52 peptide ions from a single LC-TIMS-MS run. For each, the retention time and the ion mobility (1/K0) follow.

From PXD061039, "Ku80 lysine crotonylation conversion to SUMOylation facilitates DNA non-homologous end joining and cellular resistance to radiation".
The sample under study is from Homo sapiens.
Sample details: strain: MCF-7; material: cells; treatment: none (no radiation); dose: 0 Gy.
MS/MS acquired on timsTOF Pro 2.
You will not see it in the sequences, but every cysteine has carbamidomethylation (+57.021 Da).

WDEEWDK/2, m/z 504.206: 21.4 min, 1/K0 0.829
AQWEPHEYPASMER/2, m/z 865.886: 20.8 min, 1/K0 1.076
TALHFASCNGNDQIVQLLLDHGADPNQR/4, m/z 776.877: 63.9 min, 1/K0 0.979
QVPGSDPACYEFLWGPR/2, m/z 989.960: 64.1 min, 1/K0 1.152
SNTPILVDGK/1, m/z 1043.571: 15.9 min, 1/K0 1.106
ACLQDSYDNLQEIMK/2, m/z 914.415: 52.9 min, 1/K0 1.133
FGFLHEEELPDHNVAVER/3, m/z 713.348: 39.7 min, 1/K0 0.958
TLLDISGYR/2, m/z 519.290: 40.3 min, 1/K0 0.878
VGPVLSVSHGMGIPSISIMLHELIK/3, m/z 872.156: 82.4 min, 1/K0 1.145
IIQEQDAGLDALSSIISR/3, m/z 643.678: 72.5 min, 1/K0 0.938
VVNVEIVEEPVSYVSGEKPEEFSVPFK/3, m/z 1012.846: 73.9 min, 1/K0 1.033
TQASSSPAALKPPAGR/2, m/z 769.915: 8.9 min, 1/K0 1.064
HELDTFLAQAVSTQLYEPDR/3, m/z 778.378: 67.3 min, 1/K0 0.910
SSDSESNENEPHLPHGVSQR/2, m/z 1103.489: 8.8 min, 1/K0 1.171
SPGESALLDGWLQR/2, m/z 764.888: 60.8 min, 1/K0 1.041
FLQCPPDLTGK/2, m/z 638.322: 32.1 min, 1/K0 0.949
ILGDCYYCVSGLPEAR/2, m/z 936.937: 49.9 min, 1/K0 1.140
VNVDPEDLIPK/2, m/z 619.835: 51.7 min, 1/K0 0.935
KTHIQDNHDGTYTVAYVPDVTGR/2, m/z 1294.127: 24.9 min, 1/K0 1.302
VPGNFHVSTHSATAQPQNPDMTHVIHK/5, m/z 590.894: 21.0 min, 1/K0 0.908
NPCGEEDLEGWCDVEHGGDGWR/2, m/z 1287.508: 44.6 min, 1/K0 1.283
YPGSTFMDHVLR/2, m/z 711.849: 40.5 min, 1/K0 1.044
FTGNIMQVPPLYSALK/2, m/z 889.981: 71.0 min, 1/K0 1.118
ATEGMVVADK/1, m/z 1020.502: 8.4 min, 1/K0 1.105
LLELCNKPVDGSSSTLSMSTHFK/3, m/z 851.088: 40.8 min, 1/K0 1.117
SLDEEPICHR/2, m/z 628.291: 8.6 min, 1/K0 0.924
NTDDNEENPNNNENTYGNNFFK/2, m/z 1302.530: 31.9 min, 1/K0 1.279
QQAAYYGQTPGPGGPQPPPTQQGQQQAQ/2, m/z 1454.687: 26.9 min, 1/K0 1.341
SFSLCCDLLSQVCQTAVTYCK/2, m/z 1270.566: 76.3 min, 1/K0 1.313
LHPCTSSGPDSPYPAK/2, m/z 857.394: 9.0 min, 1/K0 1.090
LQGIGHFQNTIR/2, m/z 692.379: 22.1 min, 1/K0 0.995
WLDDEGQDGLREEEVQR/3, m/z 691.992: 29.6 min, 1/K0 0.887
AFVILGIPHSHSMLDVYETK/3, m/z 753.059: 59.3 min, 1/K0 1.006
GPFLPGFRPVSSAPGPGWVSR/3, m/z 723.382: 58.0 min, 1/K0 0.895
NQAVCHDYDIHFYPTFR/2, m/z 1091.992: 40.2 min, 1/K0 1.234
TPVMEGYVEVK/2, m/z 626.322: 29.9 min, 1/K0 0.959
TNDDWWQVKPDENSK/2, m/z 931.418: 29.5 min, 1/K0 1.108
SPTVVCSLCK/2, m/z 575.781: 15.8 min, 1/K0 0.892
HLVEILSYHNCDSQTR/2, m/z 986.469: 22.1 min, 1/K0 1.205
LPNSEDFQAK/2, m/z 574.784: 14.2 min, 1/K0 0.878
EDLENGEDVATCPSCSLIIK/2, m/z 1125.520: 46.8 min, 1/K0 1.217
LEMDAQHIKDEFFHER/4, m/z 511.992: 42.6 min, 1/K0 0.824
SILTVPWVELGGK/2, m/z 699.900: 74.2 min, 1/K0 0.995
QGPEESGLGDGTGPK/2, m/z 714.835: 9.1 min, 1/K0 0.983
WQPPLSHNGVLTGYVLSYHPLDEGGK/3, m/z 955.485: 61.7 min, 1/K0 1.150
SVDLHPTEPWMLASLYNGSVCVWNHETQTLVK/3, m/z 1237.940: 80.3 min, 1/K0 1.162
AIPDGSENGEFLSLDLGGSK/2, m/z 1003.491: 60.3 min, 1/K0 1.177
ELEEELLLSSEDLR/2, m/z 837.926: 62.6 min, 1/K0 1.090
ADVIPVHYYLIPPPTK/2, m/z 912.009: 55.1 min, 1/K0 1.185
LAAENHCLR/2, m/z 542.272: 4.4 min, 1/K0 0.900
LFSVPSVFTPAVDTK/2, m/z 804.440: 68.2 min, 1/K0 1.073
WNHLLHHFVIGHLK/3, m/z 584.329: 25.1 min, 1/K0 0.889